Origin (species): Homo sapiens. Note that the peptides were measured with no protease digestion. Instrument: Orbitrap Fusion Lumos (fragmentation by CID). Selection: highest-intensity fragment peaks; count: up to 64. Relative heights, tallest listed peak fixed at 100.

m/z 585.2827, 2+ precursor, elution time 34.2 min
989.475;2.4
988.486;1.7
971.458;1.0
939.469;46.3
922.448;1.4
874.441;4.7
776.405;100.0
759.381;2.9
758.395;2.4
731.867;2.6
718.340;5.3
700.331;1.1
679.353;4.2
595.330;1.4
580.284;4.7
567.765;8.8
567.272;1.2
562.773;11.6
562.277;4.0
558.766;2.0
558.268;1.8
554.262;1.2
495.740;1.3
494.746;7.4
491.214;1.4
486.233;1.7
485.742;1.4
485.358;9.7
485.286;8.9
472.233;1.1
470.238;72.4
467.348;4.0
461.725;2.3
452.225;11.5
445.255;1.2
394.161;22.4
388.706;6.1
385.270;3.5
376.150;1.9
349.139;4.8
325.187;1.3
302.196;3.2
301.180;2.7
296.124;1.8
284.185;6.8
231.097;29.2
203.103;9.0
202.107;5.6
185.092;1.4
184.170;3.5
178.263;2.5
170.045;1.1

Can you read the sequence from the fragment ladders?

In neutral form, the 2+ precursor at m/z 585.2827 has a mass of 1168.551 Da.

y ladder as read from the C-terminus, with water plus a proton (19.018) as the base:
y2 296.124: +277.106 = a gap (could be N + Y, in either order)
y3 452.225: +156.101 = R
y4 580.284: +128.059 = Q
y5 679.353: +99.069 = V
y6 776.405: +97.052 = P
y7 939.469: +163.064 = Y
Gap between the last y ion and the whole peptide (MH+): 230.09 = a gap (could be E + T, or M + V, in either order)

b series (read from the N-terminus; start 1.007, a proton):
b2 231.097: +230.090 = a gap (could be E + T, or M + V, in either order)
b3 394.161: +163.064 = Y
b4 491.214: +97.053 = P
b6 718.340: +227.126 = a gap (could be A + R, or L/I + N, or Q + V, in either order)
b7 874.441: +156.101 = R
b8 988.486: +114.045 = N
Taking water and the last b ion from MH+ leaves 163.06 = Y

Reading, N- to C-terminus: (230.090 Da)YPVQRNY (unresolved stretches are given as masses).

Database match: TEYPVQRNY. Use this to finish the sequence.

Gap 230.090 -> TE (230.090)
Whole peptide: calculated 1168.551 Da, measured 1168.551.

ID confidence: near certain
Assigned peaks: y2 (296.124), y3 (452.225), y4 (580.284), y5 (679.353), y6 (776.405), y6++ (388.706), y7 (939.469), y7++ (470.238), b2 (231.097), b3 (394.161), b4 (491.214), b6 (718.340), b7 (874.441), b8 (988.486), b8++ (494.746), y4-H2O (562.277), y6-NH3 (759.381), y7-NH3 (922.448), y7-NH3++ (461.725), b3-H2O (376.150), b6-H2O (700.331), b8-NH3 (971.458), b8-H2O++ (485.742), b8-NH3++ (486.233), a2 (203.103), internal PVQ (325.187), internal PVQRN (595.330)